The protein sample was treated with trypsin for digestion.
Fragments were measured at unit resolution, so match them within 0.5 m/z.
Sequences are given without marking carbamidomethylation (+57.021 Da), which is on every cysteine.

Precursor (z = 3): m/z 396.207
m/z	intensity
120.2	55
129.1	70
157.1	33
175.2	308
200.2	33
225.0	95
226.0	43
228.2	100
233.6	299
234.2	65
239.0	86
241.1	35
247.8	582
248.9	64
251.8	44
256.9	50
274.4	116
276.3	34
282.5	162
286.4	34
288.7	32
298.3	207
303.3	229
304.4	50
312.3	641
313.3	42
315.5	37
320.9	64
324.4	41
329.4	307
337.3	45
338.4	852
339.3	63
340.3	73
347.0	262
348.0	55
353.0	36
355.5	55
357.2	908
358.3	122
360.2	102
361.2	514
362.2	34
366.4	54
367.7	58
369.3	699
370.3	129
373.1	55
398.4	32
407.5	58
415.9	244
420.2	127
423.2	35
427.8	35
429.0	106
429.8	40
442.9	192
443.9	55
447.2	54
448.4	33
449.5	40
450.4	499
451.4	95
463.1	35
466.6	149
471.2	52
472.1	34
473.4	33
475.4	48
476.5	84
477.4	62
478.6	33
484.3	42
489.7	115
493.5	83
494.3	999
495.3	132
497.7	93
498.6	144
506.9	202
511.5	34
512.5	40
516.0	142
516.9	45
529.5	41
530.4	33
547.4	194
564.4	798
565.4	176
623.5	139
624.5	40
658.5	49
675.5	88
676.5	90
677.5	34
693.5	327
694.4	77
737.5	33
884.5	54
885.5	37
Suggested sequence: RAEHENFKR (prob. 99%)
Modified residues: none | Elemental formula: C50H79N19O15 | Share of listed intensity explained: 55% | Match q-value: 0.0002 | Precursor neutral mass: 1185.599 Da | Order taken from the database: none
Peak labels:
m/z 175.2: y1
m/z 450.4: y3
m/z 564.4: y4
m/z 693.5: y5
m/z 415.9: y6^2
m/z 516.0: y8^2
m/z 228.2: b2
m/z 357.2: b3
m/z 494.3: b4
m/z 247.8: b4^2
m/z 623.5: b5
m/z 312.3: b5^2
m/z 737.5: b6
m/z 369.3: b6^2
m/z 884.5: b7
m/z 442.9: b7^2
m/z 675.5: y5-H2O
m/z 200.2: a2
m/z 303.3: y2 or b5-H2O^2
m/z 506.9: b8^2 or y8-H2O^2
m/z 120.2: immonium F
m/z 358.3: b3 isotope
m/z 451.4: y3 isotope
m/z 495.3: b4 isotope
m/z 565.4: y4 isotope
m/z 624.5: b5 isotope
m/z 694.4: y5 isotope
m/z 885.5: b7 isotope